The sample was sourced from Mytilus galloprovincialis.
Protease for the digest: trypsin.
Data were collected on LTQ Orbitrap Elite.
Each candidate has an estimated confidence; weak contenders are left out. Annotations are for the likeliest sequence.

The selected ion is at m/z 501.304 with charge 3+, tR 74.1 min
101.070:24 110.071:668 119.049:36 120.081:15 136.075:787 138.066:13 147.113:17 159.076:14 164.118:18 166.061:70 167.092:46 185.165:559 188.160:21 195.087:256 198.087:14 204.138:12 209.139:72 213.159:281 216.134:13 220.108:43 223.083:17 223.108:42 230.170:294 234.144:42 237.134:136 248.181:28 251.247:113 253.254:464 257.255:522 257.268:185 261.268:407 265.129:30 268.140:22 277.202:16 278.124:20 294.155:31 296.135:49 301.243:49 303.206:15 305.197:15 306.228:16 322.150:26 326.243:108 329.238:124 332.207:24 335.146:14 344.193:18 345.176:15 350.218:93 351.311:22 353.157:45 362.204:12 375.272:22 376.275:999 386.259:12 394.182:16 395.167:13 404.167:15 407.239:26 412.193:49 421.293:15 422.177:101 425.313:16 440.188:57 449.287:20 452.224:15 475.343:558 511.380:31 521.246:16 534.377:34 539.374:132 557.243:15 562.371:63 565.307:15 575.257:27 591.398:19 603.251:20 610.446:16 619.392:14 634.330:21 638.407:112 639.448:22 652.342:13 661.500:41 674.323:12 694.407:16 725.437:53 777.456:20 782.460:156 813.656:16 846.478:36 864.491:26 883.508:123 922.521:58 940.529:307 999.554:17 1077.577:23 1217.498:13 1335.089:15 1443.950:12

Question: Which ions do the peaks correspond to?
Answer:
376.28,y1
475.34,y2
638.41,y3
725.44,y4
782.46,y5
883.51,y6
940.53,y7
1077.58,y8
213.16,b2
326.24,b3
425.31,b4
562.37,b5
619.39,b6
777.46,b8
864.49,b9
922.52,y7-H2O
846.48,b9-H2O
185.17,a2
534.38,a5
591.40,a6
159.08,internal GT
167.09,internal HG-CO
195.09,internal HG
209.14,internal VH-CO
237.13,internal VH
278.12,internal HGT-H2O
294.16,internal VHG
296.14,internal HGT
350.22,internal IVH
353.16,internal HGTG
407.24,internal IVHG
449.29,internal VIVH
110.07,H immonium
136.08,Y immonium
230.17,tag ion

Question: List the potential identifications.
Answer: LVIVHGTGSYVK(tmt) - 99%